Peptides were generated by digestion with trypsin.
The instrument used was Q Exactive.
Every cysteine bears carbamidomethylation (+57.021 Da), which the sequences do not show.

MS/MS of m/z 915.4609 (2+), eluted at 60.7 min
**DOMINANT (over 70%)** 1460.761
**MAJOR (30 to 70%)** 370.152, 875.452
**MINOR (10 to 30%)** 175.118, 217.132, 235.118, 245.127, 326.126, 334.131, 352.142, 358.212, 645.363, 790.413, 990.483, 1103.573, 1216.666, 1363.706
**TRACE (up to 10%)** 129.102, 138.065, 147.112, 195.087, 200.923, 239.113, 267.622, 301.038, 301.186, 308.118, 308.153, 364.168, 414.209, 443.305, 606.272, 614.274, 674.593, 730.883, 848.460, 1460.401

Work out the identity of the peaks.
175.12 y1, 645.36 y5, 875.45 y7, 990.48 y8, 1103.57 y9, 1216.67 y10, 1363.71 y11, 1460.76 y12, 730.88 y12++, 370.15 b3, 614.27 b5, 414.21 y3-NH3, 790.41 y13-H2O++, 352.14 b3-H2O, 217.13 int. PF-CO, 235.12 int. HP, 239.11 int. TH, 245.13 int. PF, 358.21 int. PFL

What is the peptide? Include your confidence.
MTHPFLIDTETLQQR - 0.99

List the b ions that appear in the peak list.
b3 and b5.

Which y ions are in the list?
y1, y5, y7, y8, y9, y10, y11 and y12.

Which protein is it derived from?
Sulfurtransferase (NITMOv2_3597, A0A0K2GGM9), residues 1 to 15.